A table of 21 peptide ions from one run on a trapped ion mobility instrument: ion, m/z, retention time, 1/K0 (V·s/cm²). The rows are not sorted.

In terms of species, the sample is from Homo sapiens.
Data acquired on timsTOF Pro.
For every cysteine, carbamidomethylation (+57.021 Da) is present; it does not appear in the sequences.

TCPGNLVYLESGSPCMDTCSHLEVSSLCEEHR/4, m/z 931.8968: 66.7 min, 1/K0 1.074
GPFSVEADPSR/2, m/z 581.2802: 39.9 min, 1/K0 0.877
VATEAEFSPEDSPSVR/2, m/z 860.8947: 45.2 min, 1/K0 1.078
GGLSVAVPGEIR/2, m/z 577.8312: 54.6 min, 1/K0 0.905
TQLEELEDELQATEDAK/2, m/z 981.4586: 74.3 min, 1/K0 1.183
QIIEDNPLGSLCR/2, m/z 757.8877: 63.9 min, 1/K0 1.021
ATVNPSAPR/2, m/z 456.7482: 18.7 min, 1/K0 0.797
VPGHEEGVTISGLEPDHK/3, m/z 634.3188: 39.5 min, 1/K0 0.941
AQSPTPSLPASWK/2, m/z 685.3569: 51.4 min, 1/K0 0.967
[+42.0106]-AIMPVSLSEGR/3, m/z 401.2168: 36.0 min, 1/K0 0.759
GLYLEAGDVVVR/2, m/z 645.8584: 62.6 min, 1/K0 0.966
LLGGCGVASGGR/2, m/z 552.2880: 30.0 min, 1/K0 0.879
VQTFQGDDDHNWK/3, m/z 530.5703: 31.4 min, 1/K0 0.813
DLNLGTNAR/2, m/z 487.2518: 21.4 min, 1/K0 0.842
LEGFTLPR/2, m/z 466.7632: 54.9 min, 1/K0 0.823
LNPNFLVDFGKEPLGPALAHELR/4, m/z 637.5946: 87.3 min, 1/K0 0.939
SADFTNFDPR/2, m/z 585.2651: 46.9 min, 1/K0 0.912
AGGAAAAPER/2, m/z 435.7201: 2.3 min, 1/K0 0.784
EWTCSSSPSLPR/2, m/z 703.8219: 43.2 min, 1/K0 0.973
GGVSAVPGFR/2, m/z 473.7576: 41.1 min, 1/K0 0.808
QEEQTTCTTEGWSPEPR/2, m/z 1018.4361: 39.2 min, 1/K0 1.134